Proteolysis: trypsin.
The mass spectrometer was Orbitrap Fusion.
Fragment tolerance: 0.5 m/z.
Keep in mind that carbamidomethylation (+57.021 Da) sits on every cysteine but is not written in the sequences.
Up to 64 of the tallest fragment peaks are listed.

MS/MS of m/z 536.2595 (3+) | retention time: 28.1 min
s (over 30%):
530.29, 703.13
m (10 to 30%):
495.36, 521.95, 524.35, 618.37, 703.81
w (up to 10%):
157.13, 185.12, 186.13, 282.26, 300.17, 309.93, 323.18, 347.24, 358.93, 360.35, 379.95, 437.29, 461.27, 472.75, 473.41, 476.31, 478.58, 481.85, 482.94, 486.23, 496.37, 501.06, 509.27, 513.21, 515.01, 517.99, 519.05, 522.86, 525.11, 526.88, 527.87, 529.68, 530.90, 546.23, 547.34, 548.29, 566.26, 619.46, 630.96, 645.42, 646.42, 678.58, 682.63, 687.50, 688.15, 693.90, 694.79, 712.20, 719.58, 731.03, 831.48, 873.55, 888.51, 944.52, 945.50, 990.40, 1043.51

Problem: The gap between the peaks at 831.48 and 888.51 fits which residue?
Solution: The gap amounts to 57.03; the matching residue is glycine (G) at residue mass 57.02.

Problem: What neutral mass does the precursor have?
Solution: Computed: 1605.757 Da. Method: (m/z − 1.00728) × 3.

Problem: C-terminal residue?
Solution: Lysine (K).

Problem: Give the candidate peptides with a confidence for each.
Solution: AIDDMVADGTAAEISK (0.99)

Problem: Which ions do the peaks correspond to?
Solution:
mz,ion
157.13,a2
185.12,b2
300.17,b3
347.24,y3
476.31,y4
481.85,y10²⁺
495.36,b10²⁺
521.95,b11-H2O²⁺
546.23,b5
547.34,y5
548.29,y5 isotope
566.26,b12²⁺
618.37,y6
619.46,y6 isotope
630.96,b13²⁺
645.42,b6 or y13-H2O²⁺
687.50,b14²⁺
703.13,y14-H2O²⁺
712.20,y14²⁺
731.03,b15²⁺
831.48,b8
888.51,b9
945.50,y10-NH3

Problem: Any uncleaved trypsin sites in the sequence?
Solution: No.

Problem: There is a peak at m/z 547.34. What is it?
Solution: That peak, m/z 547.34, is y5: the last 5 residues (AEISK), charge 1+.